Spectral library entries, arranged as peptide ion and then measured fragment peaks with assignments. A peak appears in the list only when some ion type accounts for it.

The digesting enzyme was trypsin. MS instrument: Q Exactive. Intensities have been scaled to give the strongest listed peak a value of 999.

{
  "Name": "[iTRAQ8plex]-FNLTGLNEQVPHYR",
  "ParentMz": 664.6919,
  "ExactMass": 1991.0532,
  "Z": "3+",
  "mass_to_charge": [572.292, 566.318, 175.119, 837.470, 235.118, 110.071, 452.275, 338.181, 679.406, 244.093, 1042.506, 555.270, 671.357, 286.649, 136.075, 799.411, 102.055, 226.082, 454.228, 216.097, 950.549, 101.071],
  "relInt": [999, 637, 419, 419, 402, 341, 286, 237, 232, 193, 188, 186, 173, 169, 168, 166, 145, 141, 127, 123, 115, 108],
  "ann": ["y4", "b2", "y1", "b5", "internal PH", "immonium H", "b1", "y2", "b3", "internal NE", "y8", "y4-NH3", "y5", "y4++", "immonium Y", "y6", "immonium E", "internal NE-H2O", "internal EQVP", "internal NE-CO", "b6", "immonium Q"]
}
Match probability: 99%

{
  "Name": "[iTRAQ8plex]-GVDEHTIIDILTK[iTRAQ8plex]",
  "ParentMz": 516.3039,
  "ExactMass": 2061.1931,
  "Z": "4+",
  "mass_to_charge": [642.837, 472.241, 552.360, 110.072, 451.313, 463.234, 421.717, 576.325, 705.369, 519.777, 528.784, 633.832, 187.143, 585.322, 362.228, 276.684, 215.139, 305.210, 647.433, 461.300, 267.109],
  "relInt": [999, 927, 764, 717, 634, 633, 614, 500, 403, 292, 253, 239, 204, 164, 138, 138, 117, 96, 59, 54, 53],
  "ann": ["b9++", "b6++", "y2", "immonium H", "y1", "b6-H2O++", "b5++", "b3", "b4", "b7-H2O++", "b7++", "b9-H2O++", "internal TI-CO", "b8++", "b1", "y2++", "internal TI", "tag ion", "y3-H2O", "b2", "internal EH"]
}
Match probability: 99%

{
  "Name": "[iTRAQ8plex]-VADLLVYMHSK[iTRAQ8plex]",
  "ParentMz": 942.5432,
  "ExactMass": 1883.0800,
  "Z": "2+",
  "mass_to_charge": [404.278, 590.342, 816.511, 538.348, 675.409, 915.578, 703.427, 305.209, 110.072, 451.314, 1078.646, 969.509, 475.314, 806.443, 1480.811, 376.283, 1068.579, 1294.745, 136.076, 1209.672, 788.512],
  "relInt": [999, 947, 649, 497, 492, 490, 454, 361, 352, 297, 290, 289, 246, 243, 207, 206, 138, 120, 108, 102, 97],
  "ann": ["b1", "b3", "b5", "y2", "y3", "b6", "b4", "tag ion", "immonium H", "y1", "b7", "y5", "b2", "y4", "y10", "a1", "y6", "y8", "immonium Y", "b8", "a5"]
}
Match probability: 99%